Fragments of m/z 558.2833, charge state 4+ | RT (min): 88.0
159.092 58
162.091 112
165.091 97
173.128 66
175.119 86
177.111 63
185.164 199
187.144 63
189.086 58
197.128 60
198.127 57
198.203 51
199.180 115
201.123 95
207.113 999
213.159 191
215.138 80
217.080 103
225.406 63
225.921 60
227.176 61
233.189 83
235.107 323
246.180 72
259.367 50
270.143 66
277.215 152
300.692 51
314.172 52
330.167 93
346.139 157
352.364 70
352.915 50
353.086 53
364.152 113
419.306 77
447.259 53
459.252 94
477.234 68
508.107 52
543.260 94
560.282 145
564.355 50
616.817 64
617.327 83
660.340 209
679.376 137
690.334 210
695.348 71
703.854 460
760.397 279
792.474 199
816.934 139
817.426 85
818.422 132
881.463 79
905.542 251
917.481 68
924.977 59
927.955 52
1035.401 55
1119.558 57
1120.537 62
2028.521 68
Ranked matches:
* SFFSEIISSISDVKFSHSGR, probability 0.99
Modified residues: none | Bonds covered: 14 of 19 | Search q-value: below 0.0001 | Stretches of unproven order: S1-F2, S11-D12, S16-G19
Peak identities: 173.128 (internal IS-28) | 175.119 (y1) | 189.086 (internal SE-28) | 199.180 (internal II-28) | 201.123 (internal IS) | 207.113 (a2) | 217.080 (internal SE) | 227.176 (internal II) | 235.107 (b2) | 330.167 (internal SEI) | 346.139 (internal FSE-18) | 364.152 (internal FSE) | 459.252 (y8(2+)) | 477.234 (internal FSEI) | 543.260 (y5) | 560.282 (y10(2+)) | 616.817 (y11(2+)) | 660.340 (y12(2+)) | 690.334 (y6) | 695.348 (y13-17(2+)) | 703.854 (y13(2+)) | 760.397 (y14(2+)) | 816.934 (y15(2+)) | 818.422 (y7) | 881.463 (y16(2+)) | 917.481 (y8) | 924.977 (y17(2+)) | 1119.558 (y10)

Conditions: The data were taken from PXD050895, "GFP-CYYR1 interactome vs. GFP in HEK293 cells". The analysed material came from Homo sapiens. Experimental condition: strain: HEK293; material: cell lysate; extract: GFP-Trap affinity pull-down. The peptides come from proteins digested with trypsin. Mass spectrometer Q Exactive HF-X, fragmentation HCD.